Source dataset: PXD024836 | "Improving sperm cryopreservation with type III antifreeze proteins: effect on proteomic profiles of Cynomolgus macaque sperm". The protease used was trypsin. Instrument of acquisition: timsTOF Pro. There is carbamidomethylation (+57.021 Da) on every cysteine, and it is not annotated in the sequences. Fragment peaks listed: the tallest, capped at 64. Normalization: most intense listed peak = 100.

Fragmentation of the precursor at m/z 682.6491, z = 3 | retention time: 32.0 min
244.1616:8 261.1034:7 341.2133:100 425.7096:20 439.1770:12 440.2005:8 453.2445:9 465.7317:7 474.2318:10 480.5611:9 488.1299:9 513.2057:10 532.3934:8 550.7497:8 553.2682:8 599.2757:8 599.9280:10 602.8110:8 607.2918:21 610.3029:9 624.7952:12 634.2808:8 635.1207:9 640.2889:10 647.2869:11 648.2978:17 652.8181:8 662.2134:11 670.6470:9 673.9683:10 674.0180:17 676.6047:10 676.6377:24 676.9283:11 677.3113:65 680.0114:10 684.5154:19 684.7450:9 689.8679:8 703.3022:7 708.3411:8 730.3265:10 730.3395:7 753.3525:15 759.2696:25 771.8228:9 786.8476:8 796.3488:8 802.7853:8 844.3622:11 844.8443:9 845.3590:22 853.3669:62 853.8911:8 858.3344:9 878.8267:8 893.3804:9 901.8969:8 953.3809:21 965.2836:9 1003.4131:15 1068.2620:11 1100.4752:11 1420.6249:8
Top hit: ETAHWKPPPWNDMDPPK, probability 90%
Modifications: none | Calculated monoisotopic mass: 2044.9465 Da | Precursor error: -10.3 ppm | Explained intensity: 41% | Bonds covered: 6 of 16 | Neutral mass: 2044.925 Da | Stretches of unproven order: E1-K6, P9-D12, M13-D14, P16-K17
Fragment annotation:
244.1616: y2 +PK
341.2133: y3 +P
647.2869: y11 2+
753.3525: b6
425.7096: b7 2+ +P
474.2318: b8 2+ +P
730.3395: b12 2+
853.3669: b14 2+ +MD
901.8969: b15 2+ +P
465.7317: b8-NH3 2+
607.2918: b10-NH3 2+
786.8476: b13-H2O 2+
844.3622: b14-H2O 2+
844.8443: b14-NH3 2+
893.3804: b15-NH3 2+
676.6377: p-H2O 3+
513.2057: internal PWND
759.2696: internal PWNDMD